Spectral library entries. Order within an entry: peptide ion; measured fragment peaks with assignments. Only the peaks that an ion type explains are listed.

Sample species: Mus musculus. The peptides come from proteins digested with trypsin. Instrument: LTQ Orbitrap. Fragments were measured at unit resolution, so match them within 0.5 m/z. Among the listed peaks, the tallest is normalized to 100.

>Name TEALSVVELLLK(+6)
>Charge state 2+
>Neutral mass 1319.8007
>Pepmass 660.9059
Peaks
231.14, 23.8 b2
266.30, 22.8 y2
302.22, 28.7 b3
379.46, 6.4 y3
415.32, 22.1 b4
492.53, 14.8 y4
502.23, 11.4 b5
546.05, 13.9 y10++
601.30, 23.4 b6
621.50, 25.0 y5
651.79, 53.7 parent-H2O++
720.58, 51.6 y6
811.44, 10.5 b8-H2O
819.59, 30.1 y7
829.37, 13.2 b8
906.69, 100.0 y8
1019.61, 32.7 y9
1055.48, 32.0 b10
1090.90, 67.6 y10
Certainty: confident

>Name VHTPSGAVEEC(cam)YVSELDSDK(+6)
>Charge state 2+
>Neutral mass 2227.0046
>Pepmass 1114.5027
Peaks
320.10, 6.1 b3-H2O
355.36, 9.6 y3
583.34, 5.8 y5
632.29, 9.8 b7-H2O
650.30, 4.2 b7
749.53, 6.2 b8
781.46, 3.7 y7-H2O
799.22, 28.1 y7
800.25, 9.1 y7 M+1
878.50, 9.2 b9
945.87, 25.6 y17++
987.65, 21.3 y18-H2O++
989.62, 3.7 b10-H2O
996.42, 32.0 y18++
1038.66, 6.9 b19++
1065.17, 4.4 y19++
1105.63, 12.1 parent-H2O++
1221.71, 13.9 y10
1330.56, 5.5 b12
1350.65, 13.5 y11
1411.58, 4.2 b13-H2O
1429.60, 18.0 b13
1430.71, 16.4 b13 M+1
1479.76, 17.8 y12
1480.57, 9.5 y12 M+1
1578.58, 5.7 y13
1627.87, 4.5 b15-H2O
1645.68, 5.3 b15
1646.88, 3.8 b15 M+1
1706.83, 8.9 y15
1856.06, 6.7 b17-H2O
1872.76, 5.5 y17-H2O
1873.76, 16.4 b17
1874.79, 7.5 b17 M+1
1890.80, 100.0 y17
1891.82, 61.3 y17 M+1
1942.98, 3.7 b18-H2O
1973.91, 6.1 y18-H2O
1992.18, 14.9 y18
1993.09, 5.8 y18 M+1
Certainty: confident